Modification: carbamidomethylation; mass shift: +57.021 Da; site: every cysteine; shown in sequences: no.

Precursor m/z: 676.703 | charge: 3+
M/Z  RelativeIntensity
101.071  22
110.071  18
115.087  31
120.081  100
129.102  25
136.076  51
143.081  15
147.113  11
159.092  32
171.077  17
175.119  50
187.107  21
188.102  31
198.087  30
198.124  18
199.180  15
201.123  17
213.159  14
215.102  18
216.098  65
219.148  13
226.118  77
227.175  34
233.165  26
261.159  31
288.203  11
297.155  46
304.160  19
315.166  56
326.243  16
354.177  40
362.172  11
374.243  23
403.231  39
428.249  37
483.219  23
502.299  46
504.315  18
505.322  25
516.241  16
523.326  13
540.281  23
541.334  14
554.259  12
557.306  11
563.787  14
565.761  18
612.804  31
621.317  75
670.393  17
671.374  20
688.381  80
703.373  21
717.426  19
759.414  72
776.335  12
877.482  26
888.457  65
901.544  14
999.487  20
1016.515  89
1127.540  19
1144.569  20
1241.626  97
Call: NTVILFVPQQEAWVVER
Reliability: very strong
Mods: none
Elemental formula: C94H146N24O26
Share of listed intensity explained: 78%
Bond coverage: 14 of 16
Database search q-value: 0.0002
Source protein: Stomatin-like protein 2, mitochondrial (Stoml2, Q99JB2)
Identified fragments:
| m/z | ion |
|---|---|
| 175.119 | y(1) |
| 304.160 | y(2) |
| 403.231 | y(3) |
| 502.299 | y(4) |
| 688.381 | y(5) |
| 759.414 | y(6) |
| 888.457 | y(7) |
| 1016.515 | y(8) |
| 1144.569 | y(9) |
| 1241.626 | y(10) |
| 621.317 | y(10)++ |
| 216.098 | b(2) |
| 315.166 | b(3) |
| 428.249 | b(4) |
| 541.334 | b(5) |
| 999.487 | y(8)-NH3 |
| 1127.540 | y(9)-NH3 |
| 563.787 | y(9)-H2O++ |
| 612.804 | y(10)-NH3++ |
| 198.087 | b(2)-H2O |
| 297.155 | b(3)-H2O |
| 523.326 | b(5)-H2O |
| 670.393 | b(6)-H2O |
| 671.374 | b(6)-NH3 |
| 188.102 | a(2) |
| 198.124 | internal PQ-CO |
| 199.180 | internal IL-CO |
| 201.123 | internal TV |
| 213.159 | internal VI |
| 226.118 | internal PQ |
| 227.175 | internal IL |
| 233.165 | internal LF-CO |
| 261.159 | internal LF |
| 326.243 | internal VIL |
| 354.177 | internal PQQ |
| 374.243 | internal ILF |
| 483.219 | internal PQQE |
| 554.259 | internal PQQEA |
| 101.071 | imm(Q) |
| 120.081 | imm(F) |
| 159.092 | imm(W) |

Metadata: The origin of the sample is Mus musculus. Cleaved with trypsin.